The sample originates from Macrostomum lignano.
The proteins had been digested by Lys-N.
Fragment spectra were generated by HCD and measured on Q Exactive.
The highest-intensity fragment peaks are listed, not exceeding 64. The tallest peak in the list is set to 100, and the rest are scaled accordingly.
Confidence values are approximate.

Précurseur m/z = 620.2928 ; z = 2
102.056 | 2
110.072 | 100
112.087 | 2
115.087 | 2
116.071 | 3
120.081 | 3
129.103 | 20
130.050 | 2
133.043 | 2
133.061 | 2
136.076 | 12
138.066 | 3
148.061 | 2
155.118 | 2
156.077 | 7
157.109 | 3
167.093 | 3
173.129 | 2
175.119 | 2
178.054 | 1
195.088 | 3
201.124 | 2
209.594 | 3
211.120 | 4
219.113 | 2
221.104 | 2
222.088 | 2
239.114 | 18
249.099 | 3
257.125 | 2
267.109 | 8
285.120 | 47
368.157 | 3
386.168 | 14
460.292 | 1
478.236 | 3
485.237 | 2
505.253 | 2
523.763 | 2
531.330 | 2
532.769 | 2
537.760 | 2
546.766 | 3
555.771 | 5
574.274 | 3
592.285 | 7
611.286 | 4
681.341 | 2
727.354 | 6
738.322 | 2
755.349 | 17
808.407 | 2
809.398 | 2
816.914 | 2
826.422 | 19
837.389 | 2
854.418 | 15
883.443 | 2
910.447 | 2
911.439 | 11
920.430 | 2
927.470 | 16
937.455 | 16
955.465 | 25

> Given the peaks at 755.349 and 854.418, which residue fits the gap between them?
The peaks are 99.069 apart, matching valine (V) with residue mass 99.068.

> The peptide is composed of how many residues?
10 residues.

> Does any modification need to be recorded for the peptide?
No.

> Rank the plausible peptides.
RNYASYVTHE, probability 99%

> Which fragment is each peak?
ion	m/z
y1	148.061
y2	285.120
y3	386.168
y4	485.237
b4	505.253
b5	592.285
b6	755.349
b7	854.418
b8	955.465
b8++	478.236
b9++	546.766
y1-H2O	130.050
y2-H2O	267.109
y3-H2O	368.157
b5-H2O	574.274
b6-NH3	738.322
b7-NH3	837.389
b8-H2O	937.455
b9-H2O++	537.760
a6	727.354
a7	826.422
a8	927.470
p-H2O++	611.286
internal-VT-CO	173.129
internal-VT	201.124
internal-TH-CO	211.120
internal-TH-H2O	221.104
internal-TH	239.114
immonium E	102.056
immonium H	110.072
immonium R-NH3	112.087
immonium Y	136.076

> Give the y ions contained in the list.
y1, y2, y3 and y4.

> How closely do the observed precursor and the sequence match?
The computed m/z is 620.2913; the error is therefore +2.5 ppm.

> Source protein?
Dynein light chain (BOX15_Mlig021901g1, A0A267F0U4), residues 81 to 90; it is shared, with other genes numbering 4.

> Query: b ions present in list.
b4, b5, b6, b7, b8 and b9.